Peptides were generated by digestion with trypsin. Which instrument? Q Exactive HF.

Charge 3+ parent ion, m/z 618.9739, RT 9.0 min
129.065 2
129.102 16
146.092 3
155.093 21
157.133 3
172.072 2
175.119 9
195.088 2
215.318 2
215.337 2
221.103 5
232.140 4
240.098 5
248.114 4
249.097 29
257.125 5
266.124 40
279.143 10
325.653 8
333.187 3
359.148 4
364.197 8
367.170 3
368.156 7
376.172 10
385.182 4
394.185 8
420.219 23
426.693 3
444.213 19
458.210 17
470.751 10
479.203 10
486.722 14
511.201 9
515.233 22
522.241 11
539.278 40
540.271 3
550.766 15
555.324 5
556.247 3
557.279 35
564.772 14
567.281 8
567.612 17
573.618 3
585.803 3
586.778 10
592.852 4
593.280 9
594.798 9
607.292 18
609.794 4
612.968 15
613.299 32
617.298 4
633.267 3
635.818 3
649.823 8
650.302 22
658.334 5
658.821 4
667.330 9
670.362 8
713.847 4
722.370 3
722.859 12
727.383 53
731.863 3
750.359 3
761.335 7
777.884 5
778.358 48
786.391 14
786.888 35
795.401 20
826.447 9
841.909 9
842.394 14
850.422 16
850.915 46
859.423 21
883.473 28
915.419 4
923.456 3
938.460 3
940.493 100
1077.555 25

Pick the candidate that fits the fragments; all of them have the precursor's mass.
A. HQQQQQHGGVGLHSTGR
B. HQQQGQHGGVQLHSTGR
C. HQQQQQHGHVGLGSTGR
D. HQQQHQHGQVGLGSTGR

Candidate A. b and y ions with a match: 30 for A, 15 for B, 21 for C and 10 for D.

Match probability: 0.99
Fragment matches: 175.119: y1+ +R, 232.140: y2+ +G, 333.187: y3+ +T, 420.219: y4+ +S, 557.279: y5+ +H, 279.143: y5++, 670.362: y6+ +L, 727.383: y7+ +G, 364.197: y7++, 826.447: y8+ +V, 883.473: y9+ +G, 940.493: y10+ +G, 470.751: y10++, 1077.555: y11+ +H, 539.278: y11++, 795.401: y15++, 859.423: y16++ +Q, 266.124: b2+ +HQ, 394.185: b3+ +Q, 522.241: b4+ +Q, 650.302: b5+ +Q, 325.653: b5++, 778.358: b6+ +Q, 915.419: b7+ +H, 458.210: b7++, 486.722: b8++ +G, 515.233: b9++ +G, 564.772: b10++ +V, 593.280: b11++ +G, 649.823: b12++ +L, 594.798: y12-NH3++, 658.334: y13-H2O++, 658.821: y13-NH3++, 722.370: y14-H2O++, 722.859: y14-NH3++, 786.391: y15-H2O++, 786.888: y15-NH3++, 850.422: y16-H2O++, 850.915: y16-NH3++, 248.114: b2-H2O+, 249.097: b2-NH3+, 376.172: b3-H2O+, 633.267: b5-NH3+, 761.335: b6-NH3+, 750.359: a6+, 612.968: precursor-H2O+++, 613.299: precursor-NH3+++, 195.088: internal HG, 257.125: internal QQ, 385.182: internal QQQ